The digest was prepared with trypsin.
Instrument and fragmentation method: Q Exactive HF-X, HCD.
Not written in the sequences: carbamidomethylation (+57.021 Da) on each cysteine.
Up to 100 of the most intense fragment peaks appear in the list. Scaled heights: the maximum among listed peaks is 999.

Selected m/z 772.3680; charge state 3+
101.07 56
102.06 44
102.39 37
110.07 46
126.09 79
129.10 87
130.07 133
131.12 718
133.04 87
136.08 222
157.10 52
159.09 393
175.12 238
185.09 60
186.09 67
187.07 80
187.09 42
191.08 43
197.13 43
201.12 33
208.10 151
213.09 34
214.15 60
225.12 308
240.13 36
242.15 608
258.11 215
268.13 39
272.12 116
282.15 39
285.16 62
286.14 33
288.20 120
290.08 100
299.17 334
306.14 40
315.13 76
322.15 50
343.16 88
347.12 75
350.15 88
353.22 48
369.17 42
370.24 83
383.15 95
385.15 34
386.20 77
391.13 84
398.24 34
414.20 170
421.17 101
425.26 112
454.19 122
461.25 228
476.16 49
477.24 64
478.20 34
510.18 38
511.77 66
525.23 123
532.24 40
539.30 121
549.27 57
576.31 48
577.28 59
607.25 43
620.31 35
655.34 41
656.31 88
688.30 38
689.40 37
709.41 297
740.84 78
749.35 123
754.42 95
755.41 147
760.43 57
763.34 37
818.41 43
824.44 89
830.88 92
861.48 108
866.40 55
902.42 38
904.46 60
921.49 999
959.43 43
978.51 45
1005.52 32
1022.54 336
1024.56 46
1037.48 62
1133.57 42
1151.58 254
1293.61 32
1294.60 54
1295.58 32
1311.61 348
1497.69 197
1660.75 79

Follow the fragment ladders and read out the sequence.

The uncharged mass of the precursor at m/z 772.3680 (3+) is 2314.082 Da.

y fragments, read from the C-terminus, starting with one water and one proton (19.018):
y1 175.12: +156.10 = R
y2 288.20: +113.08 = L/I
y3 425.26: +137.06 = H
y4 539.30: +114.04 = N
y 709.41: +170.11 = maybe A + V, or G + L/I; order not shown
y 824.44: +115.03 = D
y 921.49: +97.05 = P
y 1022.54: +101.05 = T
y 1151.58: +129.04 = E
y 1311.61: +160.03 = C(+57.02)
y 1497.69: +186.08 = W
y 1660.75: +163.06 = Y
Last y ion to whole peptide (MH+): 654.34 = a stretch that the mass alone does not identify

b ladder (N-terminus first), start = proton (1.007):
b2 242.15: +241.14 = maybe L/I + Q; order not shown
b3 299.17: +57.02 = G
b4 398.24: +99.07 = V
b 655.34: +257.10 = maybe A + W, or C(+57.02) + P, or E + Q; order not shown
b 818.41: +163.07 = Y

Together the steps give <gap 241.14>GV<gap 257.10>YWCETPD<gap 170.11>NHLR, with each open stretch written as its mass. Mass does not tell L from I, so L stands for either.

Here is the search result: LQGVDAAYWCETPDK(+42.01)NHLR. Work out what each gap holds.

- LQ: calculated 241.143, observed 241.14
- DAA: calculated 257.101, observed 257.10
- K(+42.01): calculated 170.106, observed 170.11
The whole peptide comes to 2314.080 Da, against 2314.082 measured.

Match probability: 0.99
Fragment matches:
Imm-Q: 101.07
Imm-E: 102.06
Imm-H: 110.07
Imm-K(ac)-NH3: 126.09
internal-GV-CO: 129.10
Imm-C(cam): 133.04
Imm-Y: 136.08
internal-GV: 157.10
Imm-W: 159.09
y1: 175.12
internal-PD-CO: 185.09
internal-QG: 186.09
internal-DA: 187.07
internal-PD: 213.09
a2: 214.15
b2-NH3: 225.12
b2: 242.15
internal-DAA: 258.11
internal-GVD: 272.12
b3-NH3: 282.15
internal-K(+42.01)N: 285.16
y2: 288.20
internal-CE: 290.08
b3: 299.17
internal-AAY: 306.14
internal-YW-CO: 322.15
internal-GVDA: 343.16
internal-WC: 347.12
internal-YW: 350.15
a4: 370.24
internal-CET: 391.13
b4: 398.24
internal-DAAY: 421.17
y3: 425.26
y7++: 461.25
internal-WCE: 476.16
internal-YWC: 510.18
y8++: 511.77
y4: 539.30
b7: 655.34
y10++: 656.31
y5: 709.41
y11-NH3++: 740.84
y11++: 749.35
b8: 818.41
y6: 824.44
y12++: 830.88
y13++: 866.40
y7-NH3: 904.46
y7: 921.49
y15++: 959.43
y8: 1022.54
y17++: 1037.48
y9-H2O: 1133.57
y9: 1151.58
y10-H2O: 1293.61
y10-NH3: 1294.60
y10: 1311.61
y11: 1497.69
y12: 1660.75